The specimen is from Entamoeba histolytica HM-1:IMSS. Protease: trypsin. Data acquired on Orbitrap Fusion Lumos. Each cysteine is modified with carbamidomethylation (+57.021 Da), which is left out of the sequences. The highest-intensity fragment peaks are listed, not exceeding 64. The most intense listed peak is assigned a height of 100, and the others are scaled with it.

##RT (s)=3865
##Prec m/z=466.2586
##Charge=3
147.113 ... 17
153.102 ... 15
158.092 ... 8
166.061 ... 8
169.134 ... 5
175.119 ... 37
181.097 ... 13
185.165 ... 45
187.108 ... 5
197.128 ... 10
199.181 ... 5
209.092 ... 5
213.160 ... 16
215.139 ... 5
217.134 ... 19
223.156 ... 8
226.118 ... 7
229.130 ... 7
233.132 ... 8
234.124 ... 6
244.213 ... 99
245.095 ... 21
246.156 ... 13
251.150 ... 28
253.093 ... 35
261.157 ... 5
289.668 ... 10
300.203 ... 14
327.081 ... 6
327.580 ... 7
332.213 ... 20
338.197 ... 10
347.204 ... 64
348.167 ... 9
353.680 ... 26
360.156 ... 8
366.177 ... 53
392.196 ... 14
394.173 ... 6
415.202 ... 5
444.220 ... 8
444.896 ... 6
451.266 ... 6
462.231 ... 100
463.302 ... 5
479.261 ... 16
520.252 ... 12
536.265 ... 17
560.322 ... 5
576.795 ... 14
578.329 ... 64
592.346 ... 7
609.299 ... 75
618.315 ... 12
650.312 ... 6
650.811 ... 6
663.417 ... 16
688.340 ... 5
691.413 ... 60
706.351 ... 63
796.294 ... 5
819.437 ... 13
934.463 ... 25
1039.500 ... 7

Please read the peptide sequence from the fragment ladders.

At charge 3+, a precursor m/z of 466.2586 gives a neutral mass of 1395.754 Da.

y ions, from the C-terminus, starting at water plus a proton (19.018):
y1 175.119: +156.101 = R
y2 246.156: +71.037 = A
y3 347.204: +101.048 = T
y4 462.231: +115.027 = D
y5 609.299: +147.068 = F
y6 706.351: +97.052 = P
y7 819.437: +113.086 = L/I
y8 934.463: +115.026 = D
The gap from the last y ion to the whole peptide (MH+) is 462.30, which corresponds to a gap, left open

b-ion ladder, read starting at the N-terminus, from a single proton (1.007):
b2 213.160: +212.153 = a gap that fits L/I + V (order open)
b4 463.302: +250.142 = a gap that fits H + L/I (order open)
b5 578.329: +115.027 = D
b6 691.413: +113.084 = L/I

Reading, N- to C-terminus: <gap 212.153><gap 250.142>DLPFDTAR (unresolved stretches are given as masses). L is written for L/I.

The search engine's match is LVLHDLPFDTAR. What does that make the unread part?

212.153: LV, 212.152 by calculation
250.142: LH, 250.143 by calculation
Whole peptide: calculated 1395.751 Da, measured 1395.754.

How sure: 99%
Assignments: y1 = 175.119, y2 = 246.156, y3 = 347.204, y4 = 462.231, y5 = 609.299, y6 = 706.351, y6++ = 353.680, y7 = 819.437, y8 = 934.463, y9++ = 536.265, b2 = 213.160, b4 = 463.302, b5 = 578.329, b5++ = 289.668, b6 = 691.413, y1-NH3 = 158.092, y2-NH3 = 229.130, y4-H2O = 444.220, y6-H2O = 688.340, b5-H2O = 560.322, a2 = 185.165, a6 = 663.417, internal LH-CO = 223.156, internal LH = 251.150, internal HD = 253.093, internal PFD = 360.156, internal LHD = 366.177, internal LHDL = 479.261